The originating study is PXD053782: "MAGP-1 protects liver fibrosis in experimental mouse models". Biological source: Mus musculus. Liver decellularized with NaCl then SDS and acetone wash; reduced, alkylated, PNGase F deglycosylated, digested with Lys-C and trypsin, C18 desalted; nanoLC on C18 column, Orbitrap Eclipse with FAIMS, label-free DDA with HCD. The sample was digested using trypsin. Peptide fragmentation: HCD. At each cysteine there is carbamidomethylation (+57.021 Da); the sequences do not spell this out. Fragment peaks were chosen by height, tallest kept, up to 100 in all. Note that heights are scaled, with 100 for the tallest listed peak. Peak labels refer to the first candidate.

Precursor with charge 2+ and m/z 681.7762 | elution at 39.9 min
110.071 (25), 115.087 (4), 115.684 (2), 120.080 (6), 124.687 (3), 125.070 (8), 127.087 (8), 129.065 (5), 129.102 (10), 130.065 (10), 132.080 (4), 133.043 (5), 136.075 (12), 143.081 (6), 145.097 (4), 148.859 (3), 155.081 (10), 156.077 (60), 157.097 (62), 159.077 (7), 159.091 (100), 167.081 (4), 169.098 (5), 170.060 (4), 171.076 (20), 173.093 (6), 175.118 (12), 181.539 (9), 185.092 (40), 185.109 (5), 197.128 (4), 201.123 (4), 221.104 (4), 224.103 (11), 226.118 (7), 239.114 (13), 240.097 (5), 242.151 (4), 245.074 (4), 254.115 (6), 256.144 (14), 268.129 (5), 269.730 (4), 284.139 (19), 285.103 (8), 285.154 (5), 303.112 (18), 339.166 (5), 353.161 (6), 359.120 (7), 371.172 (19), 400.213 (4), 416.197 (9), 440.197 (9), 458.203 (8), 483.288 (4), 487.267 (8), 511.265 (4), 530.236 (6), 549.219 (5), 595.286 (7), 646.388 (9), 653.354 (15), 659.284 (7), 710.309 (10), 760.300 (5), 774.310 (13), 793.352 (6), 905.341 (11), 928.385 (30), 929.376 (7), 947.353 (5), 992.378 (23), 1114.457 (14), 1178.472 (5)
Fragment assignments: y1 +H (156.077); y2 +M[Oxidation] (303.112); y3 +L (416.197); y4 +N (530.236); y5 +E (659.284); y6 +D (774.310); y7 +M (905.341); y8 +S (992.378); y9 +W (1178.472); b2 +SP (185.092); b3 +W (371.172); b4 +S (458.203); b8 (947.353); y2-CH4SO (239.114); y2-H2O (285.103); y5-CH4SO (595.286); y6-CH4SO (710.309); y8-CH4SO (928.385); y9-CH4SO (1114.457); b2-H2O (167.081); b3-H2O (353.161); b4-H2O (440.197); a2 (157.097); internal DE (245.074); internal PW-CO (256.144); internal PW (284.139); internal DEN (359.120); imm(H) (110.071); imm(W) (159.091)
Top candidate: SPWSMDENLM[Oxidation]H (0.99)
Formula: C57H83N15O20S2; Theoretical neutral mass: 1361.5380 Da; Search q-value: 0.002; Protein: Argininosuccinate synthase (Ass1, P16460); Location: 177-187; Protein's organism: Mus musculus; Specificity: one end was not made by the enzyme; Order not fixed by the main ion series: S1-P2